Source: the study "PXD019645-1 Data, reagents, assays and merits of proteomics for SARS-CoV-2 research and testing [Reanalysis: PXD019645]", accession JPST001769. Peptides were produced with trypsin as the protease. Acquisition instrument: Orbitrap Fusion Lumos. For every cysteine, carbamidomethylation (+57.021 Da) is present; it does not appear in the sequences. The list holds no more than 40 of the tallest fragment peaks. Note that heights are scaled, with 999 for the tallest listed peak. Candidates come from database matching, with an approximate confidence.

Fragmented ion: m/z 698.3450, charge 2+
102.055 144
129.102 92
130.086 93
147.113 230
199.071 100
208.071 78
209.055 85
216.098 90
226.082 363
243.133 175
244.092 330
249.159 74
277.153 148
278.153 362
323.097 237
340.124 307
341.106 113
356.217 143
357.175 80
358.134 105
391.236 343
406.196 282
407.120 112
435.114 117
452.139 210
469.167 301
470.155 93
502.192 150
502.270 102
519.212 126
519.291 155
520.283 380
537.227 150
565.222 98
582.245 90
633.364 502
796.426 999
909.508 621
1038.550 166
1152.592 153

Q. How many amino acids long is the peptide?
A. 11 residues in total.

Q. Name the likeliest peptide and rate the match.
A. ENNELYLELMK
Certainty: 99%

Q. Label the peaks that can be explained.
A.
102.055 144 a_1
129.102 92 y_1-H2O
130.086 93 y_1-NH3
147.113 230 y_1
199.071 100 ?
208.071 78 ?
209.055 85 ?
216.098 90 a_2
226.082 363 b_2-H2O
243.133 175 internal-EL
244.092 330 b_2
249.159 74 internal-LY-CO
277.153 148 internal-LY
278.153 362 y_2
323.097 237 ?
340.124 307 b_3-H2O
341.106 113 b_3-NH3
356.217 143 internal-LEL
357.175 80 internal-NEL
358.134 105 b_3
391.236 343 y_3
406.196 282 internal-ELY
407.120 112 ?
435.114 117 ?
452.139 210 ?
469.167 301 b_4-H2O
470.155 93 b_4-NH3
502.192 150 ?
502.270 102 y_4-H2O
519.212 126 ?
519.291 155 ?
520.283 380 y_4
537.227 150 ?
565.222 98 ?
582.245 90 b_5-H2O
633.364 502 y_5
796.426 999 y_6
909.508 621 y_7
1038.550 166 y_8
1152.592 153 y_9

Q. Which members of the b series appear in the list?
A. b2 and b3.